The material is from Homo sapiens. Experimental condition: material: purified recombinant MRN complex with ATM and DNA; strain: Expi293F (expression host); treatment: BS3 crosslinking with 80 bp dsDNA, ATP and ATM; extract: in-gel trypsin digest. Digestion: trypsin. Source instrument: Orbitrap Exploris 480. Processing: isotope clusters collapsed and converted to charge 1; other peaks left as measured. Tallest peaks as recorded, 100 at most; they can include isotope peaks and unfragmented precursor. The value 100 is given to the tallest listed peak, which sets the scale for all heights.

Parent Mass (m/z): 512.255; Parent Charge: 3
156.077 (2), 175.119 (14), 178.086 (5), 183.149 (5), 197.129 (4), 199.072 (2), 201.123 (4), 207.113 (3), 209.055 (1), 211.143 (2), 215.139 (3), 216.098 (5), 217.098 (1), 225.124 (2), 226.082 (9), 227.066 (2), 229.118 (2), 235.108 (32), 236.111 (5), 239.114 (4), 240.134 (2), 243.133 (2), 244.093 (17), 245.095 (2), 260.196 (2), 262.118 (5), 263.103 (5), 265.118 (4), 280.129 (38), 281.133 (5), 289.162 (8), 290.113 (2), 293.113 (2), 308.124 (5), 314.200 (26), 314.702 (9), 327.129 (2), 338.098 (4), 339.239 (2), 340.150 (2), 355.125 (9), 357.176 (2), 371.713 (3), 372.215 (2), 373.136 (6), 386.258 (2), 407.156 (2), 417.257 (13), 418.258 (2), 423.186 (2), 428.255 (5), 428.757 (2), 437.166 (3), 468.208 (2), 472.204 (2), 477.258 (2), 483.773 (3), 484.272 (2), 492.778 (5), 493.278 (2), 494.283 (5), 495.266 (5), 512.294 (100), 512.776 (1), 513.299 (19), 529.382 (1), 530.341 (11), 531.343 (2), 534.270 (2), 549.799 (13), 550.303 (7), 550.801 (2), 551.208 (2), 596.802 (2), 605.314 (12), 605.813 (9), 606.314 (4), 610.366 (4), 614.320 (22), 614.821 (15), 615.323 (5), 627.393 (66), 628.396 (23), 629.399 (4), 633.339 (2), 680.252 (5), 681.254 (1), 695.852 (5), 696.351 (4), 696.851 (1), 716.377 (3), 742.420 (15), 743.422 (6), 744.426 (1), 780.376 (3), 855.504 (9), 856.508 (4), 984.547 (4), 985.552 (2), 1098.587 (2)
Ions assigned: 175.119 is y(1); 183.149 is int(PL-CO); 201.123 is int(LD-CO); 211.143 is int(PL); 215.139 is int(EL-CO); 216.098 is int(EN-CO); 225.124 is int(EL-H2O); 226.082 is int(EN-H2O); 229.118 is int(LD); 243.133 is int(EL); 244.093 is int(EN); 245.095 is int(EN) iso1; 265.118 is int(YE-CO); 280.129 is a(2); 281.133 is a(2) iso1; 289.162 is y(2); 290.113 is b(2)-H2O; 293.113 is int(YE); 308.124 is b(2); 314.200 is y(5)++; 314.702 is y(5)++ iso1; 339.239 is int(PLK); 355.125 is int(ENE-H2O); 357.176 is int(NEL); 371.713 is y(6)++; 372.215 is y(6)++ iso1; 373.136 is int(ENE); 407.156 is int(YEN); 417.257 is y(3); 418.258 is y(3) iso1; 428.255 is y(7)++; 428.757 is y(7)++ iso1; 437.166 is b(3); 472.204 is int(NELD); 483.773 is y(8)-H2O++; 484.272 is y(8)-H2O++ iso1; 492.778 is y(8)++; 493.278 is y(8)++ iso1; 530.341 is y(4); 531.343 is y(4) iso1; 549.799 is y(9)++; 550.303 is y(9)++ iso1; 550.801 is y(9)++ iso2; 551.208 is b(4); 605.314 is y(10)-H2O++; 605.813 is y(10)-H2O++ iso1; 606.314 is y(10)-H2O++ iso2; 610.366 is y(5)-NH3; 614.320 is y(10)++; 614.821 is y(10)++ iso1; 615.323 is y(10)++ iso2; 627.393 is y(5); 628.396 is y(5) iso1; 629.399 is y(5) iso2; 680.252 is b(5); 681.254 is b(5) iso1; 695.852 is y(11)++; 696.351 is y(11)++ iso1; 696.851 is y(11)++ iso2; 742.420 is y(6); 743.422 is y(6) iso1; 744.426 is y(6) iso2; 855.504 is y(7); 856.508 is y(7) iso1; 984.547 is y(8); 985.552 is y(8) iso1; 1098.587 is y(9)
Top hit: [+57.0215]-SYENELDPLKNR, 90%
Modifications: carbamidomethylation on the N-terminus; Formula: C65H103N19O24; Calculated monoisotopic mass: 1533.7423 Da; Matched intensity: 68%; Bonds covered: 11 of 11; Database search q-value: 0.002; Protein match: DNA repair protein RAD50 (RAD50, Q92878); Order taken from the database: none